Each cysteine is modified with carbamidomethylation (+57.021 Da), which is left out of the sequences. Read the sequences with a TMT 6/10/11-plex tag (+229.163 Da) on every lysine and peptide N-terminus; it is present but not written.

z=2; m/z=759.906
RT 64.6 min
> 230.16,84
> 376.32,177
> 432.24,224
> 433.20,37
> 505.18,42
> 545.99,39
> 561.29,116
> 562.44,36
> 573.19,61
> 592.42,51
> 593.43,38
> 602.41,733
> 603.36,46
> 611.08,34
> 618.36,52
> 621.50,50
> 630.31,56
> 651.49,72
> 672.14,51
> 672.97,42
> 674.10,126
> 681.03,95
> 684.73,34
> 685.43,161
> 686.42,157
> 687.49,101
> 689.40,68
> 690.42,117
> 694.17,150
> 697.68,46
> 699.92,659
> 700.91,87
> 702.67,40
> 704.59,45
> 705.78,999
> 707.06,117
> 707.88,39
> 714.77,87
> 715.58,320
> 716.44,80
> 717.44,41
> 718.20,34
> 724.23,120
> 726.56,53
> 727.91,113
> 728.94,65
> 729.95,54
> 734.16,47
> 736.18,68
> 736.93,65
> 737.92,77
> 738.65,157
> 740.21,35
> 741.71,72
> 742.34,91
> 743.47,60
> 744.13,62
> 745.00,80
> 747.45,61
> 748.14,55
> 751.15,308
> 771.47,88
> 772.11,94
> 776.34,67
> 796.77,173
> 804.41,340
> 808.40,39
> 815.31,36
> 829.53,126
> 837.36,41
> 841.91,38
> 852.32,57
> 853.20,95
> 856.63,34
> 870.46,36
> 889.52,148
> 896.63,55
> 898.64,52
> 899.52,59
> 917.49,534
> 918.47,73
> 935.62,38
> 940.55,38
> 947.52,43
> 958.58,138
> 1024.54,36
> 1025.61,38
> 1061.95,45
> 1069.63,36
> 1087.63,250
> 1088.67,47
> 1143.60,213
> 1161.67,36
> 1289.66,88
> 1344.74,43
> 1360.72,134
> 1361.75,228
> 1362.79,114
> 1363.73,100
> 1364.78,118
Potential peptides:
  SDEENLPEK | 99%
PTMs: only the fixed ones | Explained intensity: 37% | Backbone bonds with an ion: 6 of 8 | Source protein: Allograft inflammatory factor 1-like (Aif1l, Q9EQX4) | Protein's organism: Mus musculus | Precursor neutral mass: 1517.797 Da | Residues the ladder does not order: S1-D2, P7-E8
Identified fragments: 376.32 [y1], 432.24 [b2], 433.20 [b2 isotope], 561.29 [b3], 562.44 [b3 isotope], 602.41 [y3], 603.36 [y3 isotope], 690.42 [b4], 715.58 [y4], 716.44 [y4 isotope], 751.15 [p-18^2+], 804.41 [b5], 829.53 [y5], 889.52 [a6], 899.52 [b6-18], 917.49 [b6], 918.47 [b6 isotope], 940.55 [y6-18], 958.58 [y6], 1069.63 [y7-18], 1087.63 [y7], 1088.67 [y7 isotope], 1143.60 [b8]

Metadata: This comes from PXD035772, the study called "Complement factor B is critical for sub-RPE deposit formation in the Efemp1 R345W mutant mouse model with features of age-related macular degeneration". In terms of species, the sample is from Mus musculus. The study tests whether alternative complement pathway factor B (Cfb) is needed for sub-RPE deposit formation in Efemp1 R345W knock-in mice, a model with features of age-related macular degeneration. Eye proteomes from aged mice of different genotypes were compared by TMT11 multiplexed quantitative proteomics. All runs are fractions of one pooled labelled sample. Enzyme: trypsin. MS/MS on Orbitrap Fusion Lumos, fragmentation by CID. Expect fragment mass errors of up to 0.5 m/z.